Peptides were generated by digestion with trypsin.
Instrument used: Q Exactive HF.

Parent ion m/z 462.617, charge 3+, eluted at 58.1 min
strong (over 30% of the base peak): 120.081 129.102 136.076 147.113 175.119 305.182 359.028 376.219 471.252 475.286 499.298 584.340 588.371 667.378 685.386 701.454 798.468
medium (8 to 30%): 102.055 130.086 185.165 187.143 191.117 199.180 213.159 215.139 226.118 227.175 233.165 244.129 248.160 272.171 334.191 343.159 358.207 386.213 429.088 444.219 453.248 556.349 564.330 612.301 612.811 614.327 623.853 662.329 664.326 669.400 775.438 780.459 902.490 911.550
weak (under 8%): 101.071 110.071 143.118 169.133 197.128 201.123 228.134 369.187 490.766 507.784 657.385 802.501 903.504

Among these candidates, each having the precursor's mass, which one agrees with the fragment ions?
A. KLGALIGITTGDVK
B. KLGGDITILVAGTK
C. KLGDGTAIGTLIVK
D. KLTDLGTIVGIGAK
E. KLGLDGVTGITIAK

B
Tally of matched b and y ions: 2 for A, 13 for B, 2 for C, 2 for D and 3 for E.

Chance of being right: 0.99
Fragment annotation: 129.102 y1-H2O; 130.086 y1-NH3; 147.113 y1; 185.165 int(LV-CO); 187.143 int(IT-CO); 197.128 int(IT-H2O); 199.180 int(IL-CO); 213.159 int(LV); 215.139 int(IT); 227.175 int(IL); 228.134 int(LGG); 248.160 y2; 305.182 y3; 334.191 b7-H2O++; 343.159 int(LGGD); 358.207 y4-H2O; 376.219 y4; 453.248 b5-H2O; 471.252 b5; 475.286 y5; 584.340 b6; 588.371 y6; 667.378 b7-H2O; 685.386 b7; 701.454 y7; 780.459 b8-H2O; 798.468 b8; 802.501 y8; 911.550 b9
Likely interfering peptide: KILFSEGLINPR (3+), giving 175.119 y1; 272.171 y2; 386.213 y3; 499.298 y4; 669.400 y6; 775.438 b7